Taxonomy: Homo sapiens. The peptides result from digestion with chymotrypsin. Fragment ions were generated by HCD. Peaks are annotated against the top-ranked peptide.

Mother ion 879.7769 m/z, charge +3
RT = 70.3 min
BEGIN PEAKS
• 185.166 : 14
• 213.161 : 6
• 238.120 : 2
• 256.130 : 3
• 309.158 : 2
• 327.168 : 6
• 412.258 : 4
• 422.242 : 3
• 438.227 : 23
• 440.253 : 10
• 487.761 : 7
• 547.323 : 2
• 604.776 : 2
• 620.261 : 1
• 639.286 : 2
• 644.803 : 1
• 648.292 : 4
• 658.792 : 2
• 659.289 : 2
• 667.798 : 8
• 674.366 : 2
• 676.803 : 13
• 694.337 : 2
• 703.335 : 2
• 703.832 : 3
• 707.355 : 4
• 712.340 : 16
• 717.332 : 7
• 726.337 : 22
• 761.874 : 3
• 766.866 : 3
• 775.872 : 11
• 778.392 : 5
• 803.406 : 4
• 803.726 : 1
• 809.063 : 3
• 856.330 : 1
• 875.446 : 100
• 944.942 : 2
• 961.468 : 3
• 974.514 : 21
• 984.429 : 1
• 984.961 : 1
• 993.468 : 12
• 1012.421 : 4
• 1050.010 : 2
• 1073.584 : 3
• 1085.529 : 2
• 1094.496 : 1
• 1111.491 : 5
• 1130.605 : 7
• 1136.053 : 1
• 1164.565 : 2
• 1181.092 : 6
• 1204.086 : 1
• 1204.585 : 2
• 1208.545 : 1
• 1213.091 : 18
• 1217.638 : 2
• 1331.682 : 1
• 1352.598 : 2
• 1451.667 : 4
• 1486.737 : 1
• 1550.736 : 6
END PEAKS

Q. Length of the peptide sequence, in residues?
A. 26 amino acid residues.

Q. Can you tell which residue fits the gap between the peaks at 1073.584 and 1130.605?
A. Delta = 57.021; match: glycine (G) (residue mass 57.021).

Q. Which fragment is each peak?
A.
547.323 → y5
707.355 → y6
778.392 → y7
875.446 → y8
438.227 → y8^2
974.514 → y9
487.761 → y9^2
1073.584 → y10
1130.605 → y11
1217.638 → y12
1331.682 → y13
944.942 → y18^2
993.468 → y19^2
1050.010 → y20^2
1085.529 → y21^2
1136.053 → y22^2
1164.565 → y23^2
1213.091 → y24^2
809.063 → y24^3
213.161 → b2
961.468 → y19-CH4SO^2
984.961 → y19-NH3^2
1181.092 → y24-CH4SO^2
1204.086 → y24-H2O^2
1204.585 → y24-NH3^2
185.166 → a2
238.120 → internal-PGT-H2O
256.130 → internal-PGT
327.168 → internal-PGTA
440.253 → internal-PGTAL

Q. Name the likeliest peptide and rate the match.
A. LVPGTALPHEGSM(+15.99)NSGVVPAC(+57.02)ARSTL - 0.99